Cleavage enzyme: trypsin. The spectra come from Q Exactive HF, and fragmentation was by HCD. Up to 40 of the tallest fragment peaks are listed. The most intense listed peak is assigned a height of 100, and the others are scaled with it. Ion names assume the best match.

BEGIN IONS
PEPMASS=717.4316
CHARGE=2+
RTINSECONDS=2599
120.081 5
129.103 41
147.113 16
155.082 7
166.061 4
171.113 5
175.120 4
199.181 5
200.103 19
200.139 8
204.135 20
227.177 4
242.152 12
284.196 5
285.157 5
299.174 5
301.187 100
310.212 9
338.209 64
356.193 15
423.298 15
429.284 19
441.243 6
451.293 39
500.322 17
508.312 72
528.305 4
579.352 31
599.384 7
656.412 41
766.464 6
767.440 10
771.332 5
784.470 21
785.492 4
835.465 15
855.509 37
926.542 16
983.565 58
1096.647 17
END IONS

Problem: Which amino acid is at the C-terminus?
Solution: Lysine (K).

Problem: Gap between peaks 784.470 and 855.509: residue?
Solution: The observed gap, 71.039, agrees with the residue mass of alanine (A), 71.037.

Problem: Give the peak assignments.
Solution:
129.103: y1-H2O
147.113: y1
155.082: PG internal
171.113: LG internal
199.181: II-CO internal
200.103: AQ internal
200.139: AK internal
204.135: y2
227.177: II internal
242.152: LGA internal
284.196: ILG internal
285.157: QGV internal
301.187: y3
310.212: a3
338.209: b3
356.193: AQGV internal
423.298: a4
429.284: y4
451.293: b4
500.322: y5
508.312: b5
579.352: b6
599.384: y6
656.412: y7
767.440: y8-NH3
784.470: y8
835.465: b9
855.509: y9
926.542: y10
983.565: y11
1096.647: y12

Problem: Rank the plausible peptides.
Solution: (-17.03)-QIILGAAQGVAKPGK (very strong)

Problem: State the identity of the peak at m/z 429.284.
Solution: Peak m/z 429.284 -> y4: the last 4 residues (KPGK), charge 1+.

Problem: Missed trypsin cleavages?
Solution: There are none.